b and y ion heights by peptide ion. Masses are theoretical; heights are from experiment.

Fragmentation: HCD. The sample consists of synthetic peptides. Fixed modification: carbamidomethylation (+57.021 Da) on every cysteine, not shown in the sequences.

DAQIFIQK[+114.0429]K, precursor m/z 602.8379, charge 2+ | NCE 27
147.11|0.050 [y1],187.07|0.170 [b2],315.13|0.700 [b3],389.25|0.140 [y2],
428.21|0.240 [b4],445.78|0.020 [y6^2],509.81|0.070 [y7^2],517.31|0.230 [y3],
545.32|0.030 [y8^2],575.28|0.110 [b5],630.39|0.370 [y4],688.37|0.040 [b6],
777.46|1.000 [y5],890.55|0.430 [y6],1018.60|0.030 [y7],1058.56|0.020 [b8]

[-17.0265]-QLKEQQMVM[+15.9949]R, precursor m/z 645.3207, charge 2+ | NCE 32
175.12|0.460 [y1],225.12|0.050 [b2],322.15|0.340 [y2],353.22|0.230 [b3],
421.22|0.350 [y3],469.22|0.090 [y7^2],482.26|1.000 [b4],533.26|0.620 [y8^2],
552.26|0.610 [y4],610.32|0.290 [b5],680.32|0.610 [y5],738.38|0.120 [b6],
808.38|0.720 [y6],869.42|0.100 [b7],937.42|0.730 [y7],968.49|0.090 [b8],
1065.52|0.040 [y8]

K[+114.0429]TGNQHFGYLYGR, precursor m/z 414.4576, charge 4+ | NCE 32
175.12|0.260 [y1],198.11|0.050 [y3^2],232.14|0.440 [y2],344.19|0.040 [b2],
390.69|0.120 [b6^2],395.20|1.000 [y3],401.21|0.100 [b3],464.23|0.100 [b7^2],
492.74|0.180 [b8^2],508.29|0.140 [y4],574.27|0.060 [b9^2],643.32|0.060 [b5],
671.35|0.030 [y5],728.37|0.050 [y6],780.37|0.030 [b6],875.44|0.070 [y7]

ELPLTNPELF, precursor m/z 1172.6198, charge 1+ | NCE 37
166.09|0.200 [y1],243.13|0.500 [b2],279.17|0.290 [y2],340.19|1.000 [b3],
453.27|0.050 [b4],505.27|0.400 [y4],554.32|0.050 [b5],668.36|0.020 [b6],
765.41|0.030 [b7]